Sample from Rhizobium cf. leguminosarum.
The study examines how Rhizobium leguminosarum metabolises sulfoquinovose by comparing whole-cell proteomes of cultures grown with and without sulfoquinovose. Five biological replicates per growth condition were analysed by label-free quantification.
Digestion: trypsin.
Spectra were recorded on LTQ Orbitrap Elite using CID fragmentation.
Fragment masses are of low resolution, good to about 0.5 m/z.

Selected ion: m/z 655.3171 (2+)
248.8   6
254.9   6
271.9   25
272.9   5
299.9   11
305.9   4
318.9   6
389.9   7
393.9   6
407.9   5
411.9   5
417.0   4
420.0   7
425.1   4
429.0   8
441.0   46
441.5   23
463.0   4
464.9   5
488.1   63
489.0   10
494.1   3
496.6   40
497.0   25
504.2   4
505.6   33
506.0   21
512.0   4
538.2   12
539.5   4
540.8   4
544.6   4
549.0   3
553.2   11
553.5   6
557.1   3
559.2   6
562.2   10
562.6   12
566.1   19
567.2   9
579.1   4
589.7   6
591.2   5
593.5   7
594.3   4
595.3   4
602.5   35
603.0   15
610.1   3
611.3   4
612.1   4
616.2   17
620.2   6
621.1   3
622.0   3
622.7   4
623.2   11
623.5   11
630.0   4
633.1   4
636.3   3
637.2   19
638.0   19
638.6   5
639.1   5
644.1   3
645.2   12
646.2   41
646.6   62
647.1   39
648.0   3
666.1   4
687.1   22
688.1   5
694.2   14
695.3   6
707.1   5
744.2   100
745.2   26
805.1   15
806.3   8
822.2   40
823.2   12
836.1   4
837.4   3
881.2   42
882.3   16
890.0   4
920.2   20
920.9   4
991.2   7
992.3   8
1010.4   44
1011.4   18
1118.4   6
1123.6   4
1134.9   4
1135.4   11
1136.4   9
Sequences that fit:
1) WIEHGAQPTDR - secure, 99%
Mods: none | Molecular formula: C57H84N18O18 | Monoisotopic mass: 1308.6211 Da | Mass error: -1.1 ppm | Neutral mass: 1308.620 Da | Specificity: one end was not made by the enzyme
Labelled peaks: a(2) or y(2)-H2O = 271.9 | b(2) = 299.9 | b(3) = 429.0 | y(8)++ = 441.0 | y(4) = 488.1 | y(4) isotope = 489.0 | y(9)++ = 505.6 | a(4) = 538.2 | y(10)-H2O++ = 553.2 | y(10)++ = 562.6 | b(4) = 566.1 | b(4) isotope = 567.2 | y(5) = 616.2 | b(5) = 623.2 | p-H2O++ = 646.6 | y(6) = 687.1 | y(6) isotope = 688.1 | b(6) = 694.2 | b(6) isotope = 695.3 | y(7) = 744.2 | y(7) isotope = 745.2 | b(7) = 822.2 | b(7) isotope = 823.2 | y(8) = 881.2 | y(8) isotope = 882.3 | y(9) = 1010.4 | y(9) isotope = 1011.4 | b(10)-NH3 = 1118.4 | b(10) = 1135.4 | b(10) isotope = 1136.4